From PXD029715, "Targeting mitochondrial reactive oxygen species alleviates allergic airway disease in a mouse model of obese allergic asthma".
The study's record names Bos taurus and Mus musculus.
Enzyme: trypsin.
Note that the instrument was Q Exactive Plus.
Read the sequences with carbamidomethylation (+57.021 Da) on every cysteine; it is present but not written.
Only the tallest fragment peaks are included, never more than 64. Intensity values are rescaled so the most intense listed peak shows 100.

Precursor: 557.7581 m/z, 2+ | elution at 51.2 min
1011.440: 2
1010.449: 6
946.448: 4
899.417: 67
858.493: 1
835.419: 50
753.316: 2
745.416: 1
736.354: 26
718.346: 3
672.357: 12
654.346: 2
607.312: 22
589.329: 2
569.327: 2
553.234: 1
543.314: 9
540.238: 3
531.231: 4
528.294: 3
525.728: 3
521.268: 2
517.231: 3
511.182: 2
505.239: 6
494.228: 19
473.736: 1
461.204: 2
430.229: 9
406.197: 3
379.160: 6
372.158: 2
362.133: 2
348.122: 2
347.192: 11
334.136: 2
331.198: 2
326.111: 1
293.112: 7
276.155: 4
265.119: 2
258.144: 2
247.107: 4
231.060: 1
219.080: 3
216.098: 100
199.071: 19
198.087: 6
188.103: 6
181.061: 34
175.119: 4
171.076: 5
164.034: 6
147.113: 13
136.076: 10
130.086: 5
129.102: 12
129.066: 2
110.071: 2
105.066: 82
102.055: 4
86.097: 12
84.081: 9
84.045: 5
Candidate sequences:
- SQYEIM(+15.99)AEK, probability 0.99
Modified residues: oxidation on M6
Formula: C47H75N11O18S
Monoisotopic mass: 1113.5012 Da
Intensity explained: 72%
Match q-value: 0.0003
Organism: Mus musculus
Residues whose order the peaks leave open: S1-Q2
Matched peaks:
* 84.045 = immonium E-H2O
* 84.081 = immonium K-NH3
* 86.097 = immonium L/I
* 102.055 = immonium E
* 129.102 = y1-H2O+
* 130.086 = y1-NH3+
* 136.076 = immonium Y
* 147.113 = y1+
* 188.103 = a2+
* 198.087 = b2-H2O+
* 199.071 = b2-NH3+
* 216.098 = b2+
* 219.080 = internal M(+15.99)A
* 258.144 = y2-H2O+
* 265.119 = internal YE-CO
* 276.155 = y2+
* 293.112 = internal YE
* 347.192 = y3+
* 348.122 = internal M(+15.99)AE
* 362.133 = b3-NH3+
* 379.160 = b3+
* 406.197 = internal YEI
* 430.229 = y4-CH4SO+
* 461.204 = internal EIM(+15.99)A
* 494.228 = y4+
* 505.239 = y8-H2O++
* 543.314 = y5-CH4SO+
* 553.234 = internal YEIM(+15.99)
* 607.312 = y5+
* 672.357 = y6-CH4SO+
* 718.346 = y6-H2O+
* 736.354 = y6+
* 835.419 = y7-CH4SO+
* 899.417 = y7+
* 1010.449 = y8-NH3+